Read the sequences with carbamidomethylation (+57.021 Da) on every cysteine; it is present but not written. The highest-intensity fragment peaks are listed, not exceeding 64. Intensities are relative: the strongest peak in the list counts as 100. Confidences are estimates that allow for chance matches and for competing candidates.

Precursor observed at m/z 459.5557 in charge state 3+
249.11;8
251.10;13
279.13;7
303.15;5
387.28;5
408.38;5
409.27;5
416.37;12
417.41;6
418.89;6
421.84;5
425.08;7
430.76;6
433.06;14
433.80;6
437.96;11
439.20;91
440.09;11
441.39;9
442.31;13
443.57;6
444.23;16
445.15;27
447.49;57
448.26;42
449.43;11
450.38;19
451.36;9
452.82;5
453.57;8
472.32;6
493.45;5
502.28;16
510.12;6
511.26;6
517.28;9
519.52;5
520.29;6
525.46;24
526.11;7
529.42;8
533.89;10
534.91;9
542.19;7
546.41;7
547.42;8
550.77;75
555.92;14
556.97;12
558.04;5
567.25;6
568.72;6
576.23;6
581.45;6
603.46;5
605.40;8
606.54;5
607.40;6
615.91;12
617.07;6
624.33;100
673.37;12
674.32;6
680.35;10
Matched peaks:
624.33  y12++
605.40  b6
525.46  y5-H2O
444.23  y4 or y8++
Candidate peptides:
#1 ESEGSDDNVALLK [possible, 55%]

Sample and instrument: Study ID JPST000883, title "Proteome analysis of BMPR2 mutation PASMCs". Sample species: Mus musculus. The sample: material: pulmonary artery smooth muscle cells; treatment: hypoxia. Proteolysis was carried out with trypsin. The spectra were recorded on Orbitrap Fusion ETD. Low-resolution MS/MS; allow 0.5 m/z on fragment masses.